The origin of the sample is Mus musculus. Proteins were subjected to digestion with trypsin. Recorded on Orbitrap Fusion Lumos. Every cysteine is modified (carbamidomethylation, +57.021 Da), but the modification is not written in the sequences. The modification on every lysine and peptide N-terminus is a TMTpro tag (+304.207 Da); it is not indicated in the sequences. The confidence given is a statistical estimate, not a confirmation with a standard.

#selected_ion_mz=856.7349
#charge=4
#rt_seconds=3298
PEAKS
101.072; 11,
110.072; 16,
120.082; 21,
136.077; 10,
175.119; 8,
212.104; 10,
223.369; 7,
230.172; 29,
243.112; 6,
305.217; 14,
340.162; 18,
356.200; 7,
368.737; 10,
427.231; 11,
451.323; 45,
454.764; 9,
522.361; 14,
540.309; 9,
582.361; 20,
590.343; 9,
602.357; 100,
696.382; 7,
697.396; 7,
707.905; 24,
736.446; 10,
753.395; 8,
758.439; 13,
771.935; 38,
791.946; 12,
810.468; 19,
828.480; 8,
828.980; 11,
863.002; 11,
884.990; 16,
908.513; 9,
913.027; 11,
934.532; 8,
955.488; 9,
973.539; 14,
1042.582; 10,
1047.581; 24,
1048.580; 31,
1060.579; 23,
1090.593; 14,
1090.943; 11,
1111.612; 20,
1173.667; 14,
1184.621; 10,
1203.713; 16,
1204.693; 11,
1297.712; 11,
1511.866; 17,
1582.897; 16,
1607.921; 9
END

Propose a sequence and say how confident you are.
FKGFDPNQISVATLLFEGDREK
Confidence in the match: high, 99%

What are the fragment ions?
451.323 (y1 +K); 368.737 (y3(2+) +RE); 908.513 (y5 +GD); 454.764 (y5(2+)); 1184.621 (y7 +FE); 1297.712 (y8 +L); 1511.866 (y10 +TL); 1582.897 (y11 +A); 791.946 (y11(2+)); 884.990 (y13(2+) +SV); 1203.713 (b5); 602.357 (b5(2+)); 707.905 (b7(2+) +PN); 771.935 (b8(2+) +Q); 828.480 (b9(2+) +I); 697.396 (y9-NH3(2+)); 913.027 (b11-NH3(2+)); 212.104 (int PN); 243.112 (int NQ); 340.162 (int PNQ); 101.072 (Imm-Q); 120.082 (Imm-F); 305.217 (whole tag); 828.980 (b9(2+) iso1)

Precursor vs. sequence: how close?
Calculated m/z: 856.7328; error: +2.5 ppm.

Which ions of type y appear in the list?
y1, y3, y5, y7, y8, y10, y11 and y13.

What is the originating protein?
Alkyldihydroxyacetonephosphate synthase, peroxisomal (Agps, Q8C0I1), residues 442 to 463.